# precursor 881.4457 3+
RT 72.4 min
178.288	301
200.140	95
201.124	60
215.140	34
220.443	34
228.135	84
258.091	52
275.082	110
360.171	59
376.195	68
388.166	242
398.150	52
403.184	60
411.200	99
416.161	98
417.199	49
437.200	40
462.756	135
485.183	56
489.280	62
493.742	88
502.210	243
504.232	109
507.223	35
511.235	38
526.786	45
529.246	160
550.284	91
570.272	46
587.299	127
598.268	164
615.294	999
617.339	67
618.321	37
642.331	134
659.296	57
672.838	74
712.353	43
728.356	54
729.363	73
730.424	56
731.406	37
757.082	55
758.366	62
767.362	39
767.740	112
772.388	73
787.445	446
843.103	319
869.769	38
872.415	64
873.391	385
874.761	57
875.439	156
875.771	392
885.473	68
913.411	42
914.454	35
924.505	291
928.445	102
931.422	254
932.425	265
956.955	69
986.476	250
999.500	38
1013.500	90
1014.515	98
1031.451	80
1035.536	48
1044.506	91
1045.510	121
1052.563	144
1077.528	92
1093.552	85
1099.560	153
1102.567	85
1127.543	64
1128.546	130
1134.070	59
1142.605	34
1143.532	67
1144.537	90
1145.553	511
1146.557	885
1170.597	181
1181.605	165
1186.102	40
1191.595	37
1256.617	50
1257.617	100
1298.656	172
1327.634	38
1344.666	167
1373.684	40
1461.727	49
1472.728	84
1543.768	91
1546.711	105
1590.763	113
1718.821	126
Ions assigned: y3+ +NSR 376.195, y4+ +L 489.280, y5+ +Q 617.339, y6+ +L 730.424, y7+ +G 787.445, y8+ +H 924.505, y8++ 462.756, y9+ +Q 1052.563, y9++ 526.786, y10+ +E 1181.605, y11+ +Y 1344.666, y11++ 672.838, y12+ +Q 1472.728, y13+ +A 1543.768, y13++ 772.388, y15++ +LL 885.473, y19++ 1093.552, y21++ +GQ 1186.102, y22+++ +R 843.103, b6+ 659.296, b7+ +V 758.366, b8+ +D 873.391, b8++ 437.200, b9+ +L 986.476, b9++ 493.742, b10+ +L 1099.560, b10++ 550.284, b11+ +A 1170.597, b12+ +Q 1298.656, b13+ +Y 1461.727, b14+ +E 1590.763, b15+ +Q 1718.821, b16++ +H 928.445, b17++ +G 956.955, b18++ +L 1013.500, b19++ +Q 1077.528, b20++ +L 1134.070, y9-NH3+ 1035.536, y11-NH3+ 1327.634, y12-NH3++ 728.356, a11+ 1142.605, p-H2O+++ 875.439, p-NH3+++ 875.771, int(LN-CO) 200.140, int(LN) 228.135, int(GQAM) 388.166
Rank 1: DRGQAMVDLLAQYEQHGLQLNSR, probability 99%
Chemical formula: C111H180N36O37S; Theoretical neutral mass: 2641.3031 Da; Explained intensity: 46%; Bond coverage: 18 of 22; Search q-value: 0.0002; Protein match: Nitrate reductase molybdenum cofactor assembly chaperone NarJ (narJ, P0AF27); Taxon: Escherichia coli; Measured neutral mass: 2641.315 Da

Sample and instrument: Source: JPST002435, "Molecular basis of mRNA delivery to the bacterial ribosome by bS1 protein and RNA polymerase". The sample was sourced from Escherichia coli. The study examines how the 30S ribosomal subunit is recruited to mRNAs by ribosomal protein bS1 and RNA polymerase, combining cryo-EM, single-molecule fluorescence and whole-cell cross-linking mass spectrometry. These runs are peptide size-exclusion fractions of one cross-linked E. coli sample enriched by RNA polymerase (RpoB) pull-down, each injected once or twice. The sample: fraction: peptide SEC fraction 8. enzyme=trypsin. These are HCD spectra acquired on Orbitrap Fusion Lumos.